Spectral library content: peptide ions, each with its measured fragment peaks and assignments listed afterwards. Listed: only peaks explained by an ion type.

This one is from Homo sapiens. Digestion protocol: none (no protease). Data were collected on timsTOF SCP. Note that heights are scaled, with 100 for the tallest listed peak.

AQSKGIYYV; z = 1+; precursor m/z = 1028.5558
1) 281.1560 (I=16) [y(2)]
2) 287.1380 (I=12) [b(3)]
3) 415.2310 (I=13) [b(4)]
4) 454.2440 (I=14) [b(5)-H2O]
5) 472.2540 (I=12) [b(5)]
6) 497.2450 (I=20) [internal-GIYY]
7) 557.3390 (I=59) [a(6)]
8) 567.3230 (I=17) [b(6)-H2O]
9) 585.3370 (I=100) [b(6)]
10) 720.4090 (I=20) [a(7)]
11) 730.3810 (I=14) [b(7)-H2O]
12) 748.3980 (I=29) [b(7)]
13) 829.4520 (I=11) [y(7)]
14) 894.4580 (I=17) [b(8)-NH3]
15) 911.4770 (I=51) [b(8)]
16) 957.5090 (I=10) [y(8)]
Match probability: 99%

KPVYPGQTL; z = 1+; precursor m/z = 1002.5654
1) 446.2050 (I=12) [internal-YPGQ]
2) 471.2670 (I=11) [b(4)-NH3]
3) 488.2890 (I=100) [b(4)]
4) 497.2660 (I=8) [y(5)-H2O]
5) 515.2870 (I=100) [y(5)]
6) 585.3390 (I=8) [b(5)]
7) 624.3390 (I=37) [b(6)-H2O]
8) 660.3230 (I=8) [y(6)-H2O]
9) 678.3390 (I=63) [y(6)]
10) 742.4320 (I=8) [a(7)]
11) 770.4220 (I=70) [b(7)]
12) 777.4230 (I=9) [y(7)]
13) 843.4760 (I=21) [a(8)]
14) 871.4740 (I=43) [b(8)]
15) 874.4550 (I=16) [y(8)]
16) 984.5610 (I=50) [precursor-H2O]
Match probability: 99%

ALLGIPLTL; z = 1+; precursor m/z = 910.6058
1) 211.1460 (I=4) [internal-IP]
2) 233.1530 (I=5) [y(2)]
3) 268.1670 (I=2) [internal-GIP]
4) 284.2000 (I=5) [internal-LLG]
5) 294.1850 (I=2) [internal-PLT-H2O]
6) 298.2160 (I=5) [b(3)]
7) 312.1950 (I=23) [internal-PLT]
8) 327.2430 (I=11) [a(4)]
9) 328.2300 (I=3) [y(3)-H2O]
10) 346.2370 (I=4) [y(3)]
11) 355.2370 (I=64) [b(4)]
12) 381.2520 (I=2) [internal-LGIP]
13) 397.2840 (I=3) [internal-LLGI]
14) 425.2790 (I=25) [y(4)-H2O]
15) 440.3270 (I=30) [a(5)]
16) 443.2890 (I=100) [y(4)]
17) 468.3210 (I=14) [b(5)]
18) 537.3760 (I=3) [a(6)]
19) 556.3730 (I=4) [y(5)]
20) 565.3730 (I=11) [b(6)]
21) 678.4580 (I=4) [b(7)]
22) 726.4770 (I=3) [y(7)]
23) 751.5100 (I=2) [a(8)]
24) 779.5110 (I=3) [b(8)]
Match probability: 99%

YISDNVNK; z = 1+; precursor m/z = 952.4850
1) 261.1570 (I=3) [y(2)]
2) 277.1580 (I=7) [b(2)]
3) 317.1150 (I=7) [internal-SDN]
4) 329.1500 (I=5) [internal-DNV]
5) 360.2280 (I=8) [y(3)]
6) 416.1790 (I=20) [internal-SDNV]
7) 457.2440 (I=5) [y(4)-NH3]
8) 474.2690 (I=25) [y(4)]
9) 479.2130 (I=7) [b(4)]
10) 565.2620 (I=3) [a(5)]
11) 576.2350 (I=16) [b(5)-NH3]
12) 589.2970 (I=20) [y(5)]
13) 593.2580 (I=23) [b(5)]
14) 594.2700 (I=8) [b(5) iso1]
15) 659.3050 (I=20) [y(6)-NH3]
16) 664.3330 (I=13) [a(6)]
17) 674.3110 (I=4) [b(6)-H2O]
18) 675.3020 (I=9) [b(6)-NH3]
19) 676.3280 (I=100) [y(6)]
20) 692.3240 (I=25) [b(6)]
21) 789.4120 (I=6) [y(7)]
22) 806.3710 (I=7) [b(7)]
23) 935.4560 (I=29) [precursor-NH3]
Match probability: 99%

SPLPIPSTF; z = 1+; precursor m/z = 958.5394
1) 286.1410 (I=9) [internal-PST]
2) 298.1720 (I=5) [b(3)]
3) 395.2300 (I=40) [b(4)]
4) 451.2210 (I=100) [y(4)]
5) 480.3200 (I=27) [a(5)]
6) 508.3140 (I=100) [b(5)]
7) 661.3590 (I=48) [y(6)]
8) 692.3970 (I=12) [b(7)]
9) 774.4340 (I=22) [y(7)]
Match probability: 99%

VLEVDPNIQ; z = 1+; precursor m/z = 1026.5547
1) 325.1910 (I=16) [internal-PNI]
2) 327.1350 (I=5) [internal-DPN]
3) 342.2040 (I=6) [b(3)]
4) 440.2140 (I=12) [internal-DPNI]
5) 453.2410 (I=4) [y(4)-H2O]
6) 454.2330 (I=12) [y(4)-NH3]
7) 471.2580 (I=100) [y(4)]
8) 538.2910 (I=6) [b(5)-H2O]
9) 556.2990 (I=10) [b(5)]
10) 569.2540 (I=6) [y(5)-NH3]
11) 586.2840 (I=27) [y(5)]
12) 668.3260 (I=11) [y(6)-NH3]
13) 750.3650 (I=6) [b(7)-NH3]
14) 767.3940 (I=12) [b(7)]
15) 814.4050 (I=6) [y(7)]
16) 852.4830 (I=7) [a(8)]
17) 880.4800 (I=46) [b(8)]
18) 909.4780 (I=4) [y(8)-H2O]
19) 1009.5270 (I=5) [precursor-NH3]
Match probability: 99%